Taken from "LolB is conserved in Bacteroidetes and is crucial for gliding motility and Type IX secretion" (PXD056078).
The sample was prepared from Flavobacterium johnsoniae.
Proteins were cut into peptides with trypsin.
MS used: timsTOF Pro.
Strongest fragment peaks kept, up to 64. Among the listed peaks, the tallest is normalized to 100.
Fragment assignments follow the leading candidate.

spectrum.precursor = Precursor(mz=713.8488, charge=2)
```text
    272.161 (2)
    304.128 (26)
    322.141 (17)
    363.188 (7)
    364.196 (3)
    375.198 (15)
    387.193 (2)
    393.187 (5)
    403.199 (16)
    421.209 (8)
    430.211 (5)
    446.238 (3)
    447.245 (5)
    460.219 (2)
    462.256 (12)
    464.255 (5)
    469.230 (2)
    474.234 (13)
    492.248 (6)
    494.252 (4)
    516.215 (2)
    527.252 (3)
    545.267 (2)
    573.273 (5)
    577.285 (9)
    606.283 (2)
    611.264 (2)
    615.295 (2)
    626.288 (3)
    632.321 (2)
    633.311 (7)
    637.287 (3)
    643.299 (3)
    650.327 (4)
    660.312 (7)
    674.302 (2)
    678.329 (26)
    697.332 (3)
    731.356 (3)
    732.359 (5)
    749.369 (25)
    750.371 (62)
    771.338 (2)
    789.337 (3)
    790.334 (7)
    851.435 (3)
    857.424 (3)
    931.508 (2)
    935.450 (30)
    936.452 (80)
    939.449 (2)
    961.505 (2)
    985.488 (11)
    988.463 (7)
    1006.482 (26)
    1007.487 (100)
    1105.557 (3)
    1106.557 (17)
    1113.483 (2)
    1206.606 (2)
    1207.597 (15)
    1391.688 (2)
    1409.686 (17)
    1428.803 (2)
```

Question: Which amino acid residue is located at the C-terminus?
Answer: Lysine (K)

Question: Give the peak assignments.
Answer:
- y3, 363.188
- y4, 462.256
- y5, 577.285
- y8, 935.450
- y9, 1006.482
- y10, 1105.557
- y11, 1206.606
- b3, 322.141
- b4, 421.209
- b5, 492.248
- b6, 678.329
- b7, 749.369
- b3-H2O, 304.128
- b4-H2O, 403.199
- b5-H2O, 474.234
- b6-H2O, 660.312
- b7-H2O, 731.356
- a5, 464.255
- internal TVA, 272.161
- internal AWAT, 430.211

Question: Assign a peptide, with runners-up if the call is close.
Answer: GYTVAWATDVSEK
Match probability: 99%
Next best: none

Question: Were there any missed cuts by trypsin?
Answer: None.

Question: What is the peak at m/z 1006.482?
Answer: m/z 1006.482 is identified as y9, representing the last 9 residues (AWATDVSEK), charge 1+.

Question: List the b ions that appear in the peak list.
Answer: b3, b4, b5, b6 and b7.

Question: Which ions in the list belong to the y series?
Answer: y3, y4, y5, y8, y9, y10 and y11.